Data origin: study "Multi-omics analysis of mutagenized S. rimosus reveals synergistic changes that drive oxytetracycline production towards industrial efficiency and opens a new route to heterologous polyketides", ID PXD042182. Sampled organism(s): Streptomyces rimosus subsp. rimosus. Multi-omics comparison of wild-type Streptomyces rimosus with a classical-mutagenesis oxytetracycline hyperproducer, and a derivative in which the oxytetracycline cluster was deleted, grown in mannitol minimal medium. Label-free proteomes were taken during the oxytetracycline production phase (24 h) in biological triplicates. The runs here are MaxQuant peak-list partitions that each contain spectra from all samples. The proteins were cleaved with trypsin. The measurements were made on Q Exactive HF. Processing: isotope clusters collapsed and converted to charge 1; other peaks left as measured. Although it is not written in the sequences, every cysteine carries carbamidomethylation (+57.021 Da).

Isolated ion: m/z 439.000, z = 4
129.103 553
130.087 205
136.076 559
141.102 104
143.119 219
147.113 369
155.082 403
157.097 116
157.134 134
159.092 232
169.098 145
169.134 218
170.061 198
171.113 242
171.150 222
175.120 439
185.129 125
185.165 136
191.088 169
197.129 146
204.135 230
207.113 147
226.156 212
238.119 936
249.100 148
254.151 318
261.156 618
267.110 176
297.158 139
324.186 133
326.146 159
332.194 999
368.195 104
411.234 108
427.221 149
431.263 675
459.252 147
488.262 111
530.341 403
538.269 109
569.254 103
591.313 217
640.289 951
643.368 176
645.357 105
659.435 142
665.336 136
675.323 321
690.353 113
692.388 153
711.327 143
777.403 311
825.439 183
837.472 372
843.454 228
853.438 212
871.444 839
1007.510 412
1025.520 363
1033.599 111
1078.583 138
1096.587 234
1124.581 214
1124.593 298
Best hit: EHTVAHPVPGVVVVAGGK (firm, 99%)
Explained intensity: 42%
Protein match: Glycerol-3-phosphate dehydrogenase (glpD1, A0ABY3Z5Z3)
Species: Streptomyces rimosus
Precursor neutral mass: 1751.971 Da
Fragment assignments: 129.103 [y1-18]; 130.087 [y1-17]; 147.113 [y1]; 204.135 [y2]; 249.100 [b2-18]; 254.151 [int(VPG)]; 261.156 [y3]; 267.110 [b2]; 332.194 [y4]; 427.221 [b8-18^2]; 431.263 [y5]; 538.269 [b5]; 675.323 [b6]; 843.454 [a8]; 853.438 [b8-18]; 871.444 [b8]; 1007.510 [b10-18]; 1025.520 [b10]; 1096.587 [a11]; 1124.581 [b11]